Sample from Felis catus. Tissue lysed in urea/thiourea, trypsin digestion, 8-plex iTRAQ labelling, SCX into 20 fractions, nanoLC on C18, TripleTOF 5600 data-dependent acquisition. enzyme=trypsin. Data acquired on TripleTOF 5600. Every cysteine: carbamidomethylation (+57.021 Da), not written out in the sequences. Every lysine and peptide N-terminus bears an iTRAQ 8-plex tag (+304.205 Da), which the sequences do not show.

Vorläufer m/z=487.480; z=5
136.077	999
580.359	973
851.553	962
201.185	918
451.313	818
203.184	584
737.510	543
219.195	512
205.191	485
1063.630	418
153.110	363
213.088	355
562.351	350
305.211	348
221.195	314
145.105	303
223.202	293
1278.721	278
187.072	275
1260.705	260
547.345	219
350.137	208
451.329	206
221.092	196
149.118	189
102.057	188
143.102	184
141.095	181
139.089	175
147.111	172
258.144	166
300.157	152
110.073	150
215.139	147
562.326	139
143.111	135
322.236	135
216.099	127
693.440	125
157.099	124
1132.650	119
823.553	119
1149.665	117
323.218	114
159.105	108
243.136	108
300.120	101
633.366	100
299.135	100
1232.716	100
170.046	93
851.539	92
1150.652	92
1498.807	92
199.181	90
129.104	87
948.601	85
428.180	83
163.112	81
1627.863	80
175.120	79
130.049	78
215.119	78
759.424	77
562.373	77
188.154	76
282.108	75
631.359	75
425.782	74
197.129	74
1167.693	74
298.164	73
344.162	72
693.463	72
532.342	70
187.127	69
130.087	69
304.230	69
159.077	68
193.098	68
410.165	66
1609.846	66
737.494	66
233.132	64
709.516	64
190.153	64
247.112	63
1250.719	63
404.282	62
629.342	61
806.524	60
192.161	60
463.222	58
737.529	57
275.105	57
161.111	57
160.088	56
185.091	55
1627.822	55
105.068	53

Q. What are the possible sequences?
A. KNPDSQYGELIEK, probability 0.99

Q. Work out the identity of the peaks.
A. 136.08 immonium Y, 282.11 internal PDS-H2O, 300.12 internal PDS, 300.16 internal GEL, 305.21 intact tag, 451.31 y1, 562.35 y2-H2O, 580.36 y2, 631.36 b6-NH3++, 693.44 y3, 709.52 a1, 737.51 b1, 806.52 y4, 823.55 a2, 851.55 b2, 948.60 b3, 1063.63 b4, 1132.65 b5-H2O, 1150.65 b5, 1250.72 a6, 1260.71 b6-H2O, 1278.72 b6, 1498.81 b8, 1609.85 b9-H2O, 1627.86 b9

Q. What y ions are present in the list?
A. y1, y2, y3 and y4.

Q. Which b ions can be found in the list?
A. b1, b2, b3, b4, b5, b6, b8 and b9.